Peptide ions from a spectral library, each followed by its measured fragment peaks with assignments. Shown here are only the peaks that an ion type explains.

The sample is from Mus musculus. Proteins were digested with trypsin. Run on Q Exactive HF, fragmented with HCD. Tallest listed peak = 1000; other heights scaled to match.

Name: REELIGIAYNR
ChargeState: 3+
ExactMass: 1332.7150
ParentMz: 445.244
ions:
  136.075: 516  # imm(Y)
  158.092: 146  # y1-NH3
  175.118: 593  # y1
  272.134: 196  # y2-NH3
  289.161: 168  # y2
  387.199: 181  # a3
  415.192: 781  # b3
  452.224: 440  # y3
  500.279: 307  # a4
  523.260: 1000  # y4
  528.276: 790  # b4
  613.361: 174  # a5
  641.358: 136  # b5
  670.384: 135  # a6
  693.365: 548  # y6
  698.381: 716  # b6
Confidence in the match: 99%

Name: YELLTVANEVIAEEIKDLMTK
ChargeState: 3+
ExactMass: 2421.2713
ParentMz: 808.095
ions:
  129.102: 118  # y1-H2O
  136.075: 811  # imm(Y)
  147.112: 109  # y1
  173.128: 129  # internal-TV-CO
  199.179: 102  # internal-LL-CO
  201.123: 126  # internal-TV
  215.138: 87  # internal-LT
  227.174: 85  # internal-LL
  243.133: 43  # internal-EL
  244.091: 105  # internal-NE
  248.159: 117  # y2
  265.118: 621  # a2
  293.112: 1000  # b2
  315.128: 172  # internal-ANE
  343.159: 39  # internal-NEV
  379.202: 78  # y3
  406.197: 294  # b3
  414.196: 125  # internal-VANE
  607.310: 81  # y5
  735.404: 99  # y6
  852.440: 39  # y15++
  977.532: 40  # y8
  1106.568: 118  # y9
  1159.597: 40  # y10-H2O
  1177.610: 260  # y10
  1290.694: 206  # y11
  1389.751: 85  # y12
Confidence in the match: 99%

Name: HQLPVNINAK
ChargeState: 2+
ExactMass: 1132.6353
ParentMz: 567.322
ions:
  129.102: 1000  # y1-H2O
  130.086: 282  # y1-NH3
  147.112: 316  # y1
  201.122: 62  # y2-NH3
  218.150: 146  # y2
  248.112: 57  # b2-H2O
  249.097: 282  # b2-NH3
  266.124: 384  # b2
  311.170: 201  # internal-PVN
  315.166: 80  # y3-NH3
  332.192: 154  # y3
  361.196: 322  # b3-H2O
  379.206: 204  # b3
  424.251: 120  # internal-LPVN
  559.317: 69  # y5
  575.323: 66  # b5
  689.370: 178  # b6
  755.437: 276  # y7
  868.515: 65  # y8
Confidence in the match: 99%

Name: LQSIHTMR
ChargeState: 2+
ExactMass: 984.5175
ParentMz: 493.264
ions:
  175.119: 314  # y1
  225.123: 177  # b2-NH3
  239.112: 68  # internal-HT
  242.149: 292  # b2
  272.636: 163  # y4++
  306.159: 93  # y2
  311.170: 117  # b3-H2O
  329.180: 139  # b3
  338.181: 101  # internal-SIH
  407.205: 306  # y3
  427.718: 160  # y7-H2O++
  428.212: 177  # y7-NH3++
  527.239: 81  # y4-NH3
  544.264: 461  # y4
  657.349: 164  # y5
  744.379: 1000  # y6
  855.408: 133  # y7-NH3
  872.434: 124  # y7
Confidence in the match: 99%

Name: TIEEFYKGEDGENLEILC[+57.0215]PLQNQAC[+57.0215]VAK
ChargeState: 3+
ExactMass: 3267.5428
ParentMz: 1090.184
ions:
  129.102: 323  # y1-H2O
  133.043: 132  # imm(C(cam))
  136.076: 159  # imm(Y)
  147.112: 229  # y1
  183.148: 208  # internal-PL-CO
  187.143: 657  # a2
  200.138: 128  # y2-H2O
  211.144: 146  # internal-PL
  215.139: 345  # b2
  218.149: 184  # y2
  228.134: 130  # internal-NL
  243.134: 137  # internal-IE
  326.171: 181  # b3-H2O
  371.173: 139  # internal-LC[+57.0215]P
  473.222: 127  # b4
  477.247: 227  # y4
  548.283: 160  # y5
  564.794: 219  # y10++
  644.810: 164  # y11++
  756.821: 138  # b13++
  790.387: 246  # y7
  813.367: 184  # b14++
  901.419: 125  # y8-NH3
  918.442: 140  # y8
  1128.579: 1000  # y10
  1288.603: 523  # y11
  1398.589: 134  # b12
  1401.690: 226  # y12
  1512.642: 161  # b13
Confidence in the match: 99%